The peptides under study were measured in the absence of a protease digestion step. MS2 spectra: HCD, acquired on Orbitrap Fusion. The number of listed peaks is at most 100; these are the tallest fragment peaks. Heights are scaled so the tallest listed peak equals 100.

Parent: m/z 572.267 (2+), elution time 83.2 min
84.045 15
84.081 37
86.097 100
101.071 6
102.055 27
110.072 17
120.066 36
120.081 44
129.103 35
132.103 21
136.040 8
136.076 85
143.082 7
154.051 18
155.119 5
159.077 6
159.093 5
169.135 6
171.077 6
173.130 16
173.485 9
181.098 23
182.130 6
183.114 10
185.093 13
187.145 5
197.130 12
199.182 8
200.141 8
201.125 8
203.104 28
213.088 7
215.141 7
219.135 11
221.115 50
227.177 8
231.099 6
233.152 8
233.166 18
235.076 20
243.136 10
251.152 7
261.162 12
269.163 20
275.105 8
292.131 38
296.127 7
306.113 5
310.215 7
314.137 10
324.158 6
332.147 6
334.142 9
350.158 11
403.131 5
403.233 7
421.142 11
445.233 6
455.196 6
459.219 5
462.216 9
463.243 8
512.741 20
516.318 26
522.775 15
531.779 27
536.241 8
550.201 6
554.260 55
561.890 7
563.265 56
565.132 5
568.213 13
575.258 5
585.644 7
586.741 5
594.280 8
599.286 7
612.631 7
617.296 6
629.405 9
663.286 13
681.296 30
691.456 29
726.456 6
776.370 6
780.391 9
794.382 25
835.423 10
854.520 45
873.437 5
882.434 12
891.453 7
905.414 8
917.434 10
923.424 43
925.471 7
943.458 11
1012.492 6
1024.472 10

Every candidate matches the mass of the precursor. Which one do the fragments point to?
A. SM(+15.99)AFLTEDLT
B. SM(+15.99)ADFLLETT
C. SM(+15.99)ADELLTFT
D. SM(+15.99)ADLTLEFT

SM(+15.99)ADFLLETT (B).

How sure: 99%
Fragment annotation: y1 (120.066) | y2 (221.115) | y3 (350.158) | y4 (463.243) | b2 (235.076) | b3 (306.113) | b4 (421.142) | b5 (568.213) | b6 (681.296) | b7 (794.382) | b8 (923.424) | b9 (1024.472) | y1-H2O (102.055) | y2-H2O (203.104) | y3-H2O (332.147) | y4-H2O (445.233) | y8-H2O (891.453) | b2-CH4SO (171.077) | b4-H2O (403.131) | b5-H2O (550.201) | b6-CH4SO (617.296) | b6-H2O (663.286) | b7-H2O (776.370) | b8-H2O (905.414) | parent-H2O++ (563.265) | int(ADF) (334.142) | immonium E-H2O (84.045) | immonium L/I (86.097) | immonium F (120.081)